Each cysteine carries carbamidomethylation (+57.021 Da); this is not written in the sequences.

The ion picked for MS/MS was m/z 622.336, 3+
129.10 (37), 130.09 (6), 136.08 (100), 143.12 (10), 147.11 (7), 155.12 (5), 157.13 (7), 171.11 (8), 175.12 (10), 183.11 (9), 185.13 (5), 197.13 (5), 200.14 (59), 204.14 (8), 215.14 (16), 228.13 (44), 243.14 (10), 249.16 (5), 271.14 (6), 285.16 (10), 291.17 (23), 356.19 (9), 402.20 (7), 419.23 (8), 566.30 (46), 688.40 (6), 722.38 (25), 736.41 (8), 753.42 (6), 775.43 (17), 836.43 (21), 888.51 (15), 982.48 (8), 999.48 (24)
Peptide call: NLGAVAGLGLYNGVFQSGK
Conf.: 99%
PTMs: none; Chemical formula: C84H133N23O25; Calculated monoisotopic mass: 1863.9843 Da; Share of listed intensity explained: 81%; Cleavages seen: 12 of 18; Precursor neutral mass: 1863.986 Da; Order not shown by the fragments: N1-L2, V5-G9, G13-V14
Explained peaks: 147.11 [y1], 204.14 [y2], 291.17 [y3], 419.23 [y4], 566.30 [y5], 722.38 [y7], 836.43 [y8], 999.48 [y9], 228.13 [b2], 285.16 [b3], 356.19 [b4], 753.42 [b9], 129.10 [y1-H2O], 130.09 [y1-NH3], 402.20 [y4-NH3], 982.48 [y9-NH3], 736.41 [b9-NH3], 200.14 [a2], 143.12 [LG-CO internal], 171.11 [LG internal], 271.14 [NGV internal], 136.08 [Y immonium]

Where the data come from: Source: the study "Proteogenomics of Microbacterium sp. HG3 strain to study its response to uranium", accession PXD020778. Organism(s): Microbacterium sp. Proteins were digested with trypsin. The experiment used Q Exactive HF as its mass spectrometer.